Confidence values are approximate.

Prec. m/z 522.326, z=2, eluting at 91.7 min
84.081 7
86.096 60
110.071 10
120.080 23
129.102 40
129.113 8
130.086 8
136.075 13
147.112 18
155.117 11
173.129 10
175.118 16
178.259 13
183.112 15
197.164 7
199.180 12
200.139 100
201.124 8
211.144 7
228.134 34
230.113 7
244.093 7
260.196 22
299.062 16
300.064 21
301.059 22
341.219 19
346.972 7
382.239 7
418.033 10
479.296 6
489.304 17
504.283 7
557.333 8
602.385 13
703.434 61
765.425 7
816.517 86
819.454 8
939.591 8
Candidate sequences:
- NLLTLTQIK, secure, 99%
Molecular formula: C47H86N12O14
Share of listed intensity explained: 63%
Order taken from the database: N1-L2, T6-Q7
Peak assignments:
84.081 7 imm. K-NH3
86.096 60 imm. L/I
110.071 10 ?
120.080 23 ?
129.102 40 y1-H2O
129.113 8 ?
130.086 8 y1-NH3
136.075 13 ?
147.112 18 y1
155.117 11 ?
173.129 10 ?
175.118 16 ?
178.259 13 ?
183.112 15 ?
197.164 7 ?
199.180 12 ?
200.139 100 a2
201.124 8 ?
211.144 7 ?
228.134 34 b2
230.113 7 TQ internal
244.093 7 ?
260.196 22 y2
299.062 16 ?
300.064 21 ?
301.059 22 ?
341.219 19 b3
346.972 7 ?
382.239 7 ?
418.033 10 ?
479.296 6 ?
489.304 17 y4
504.283 7 ?
557.333 8 ?
602.385 13 y5
703.434 61 y6
765.425 7 ?
816.517 86 y7
819.454 8 ?
939.591 8 ?

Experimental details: The sample: organism: Saccharomyces cerevisiae. Protein digestion was performed with trypsin. Fragmentation used: HCD.